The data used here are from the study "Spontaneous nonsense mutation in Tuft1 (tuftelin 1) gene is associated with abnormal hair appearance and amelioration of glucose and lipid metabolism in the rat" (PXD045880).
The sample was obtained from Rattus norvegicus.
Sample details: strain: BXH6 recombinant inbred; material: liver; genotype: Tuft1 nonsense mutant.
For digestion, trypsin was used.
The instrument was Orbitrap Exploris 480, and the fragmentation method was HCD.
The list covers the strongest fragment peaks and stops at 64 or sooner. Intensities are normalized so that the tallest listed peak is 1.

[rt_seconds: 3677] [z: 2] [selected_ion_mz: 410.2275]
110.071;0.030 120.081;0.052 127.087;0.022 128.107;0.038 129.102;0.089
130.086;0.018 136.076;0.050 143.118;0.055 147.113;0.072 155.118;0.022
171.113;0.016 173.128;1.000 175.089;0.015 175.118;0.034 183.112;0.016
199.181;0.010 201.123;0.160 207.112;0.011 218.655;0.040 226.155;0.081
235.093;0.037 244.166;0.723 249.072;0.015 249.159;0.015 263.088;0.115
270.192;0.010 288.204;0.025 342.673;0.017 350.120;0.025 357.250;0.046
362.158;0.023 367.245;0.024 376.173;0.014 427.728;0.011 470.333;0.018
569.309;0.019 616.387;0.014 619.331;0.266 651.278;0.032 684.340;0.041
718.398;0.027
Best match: TVC[Methylthio]LIPK
Certainty: 99%
PTMs: methylthio (MMTS) blocking on C3
Monoisotopic mass: 818.4394 Da
Error: +1.3 ppm
Cleavages seen: 6 of 6
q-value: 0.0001
Precursor neutral mass: 818.440 Da
Residues whose order the peaks leave open: none
Assigned peaks: a2 (173.13) | y2 (244.17) | y5 (619.33) | b2 (201.12) | internal-C[Methylthio]L (263.09) | y1-H2O (129.10) | y2-H2O (226.16) | y1 (147.11) | y3 (357.25) | internal-C[Methylthio]L-CO (235.09) | y6 (718.40) | b3 (350.12) | internal-VC[Methylthio]L (362.16) | y4 (470.33) | y1-NH3 (130.09) | b2-H2O (183.11) | internal-VC[Methylthio] (249.07) | internal-C[Methylthio]LI (376.17)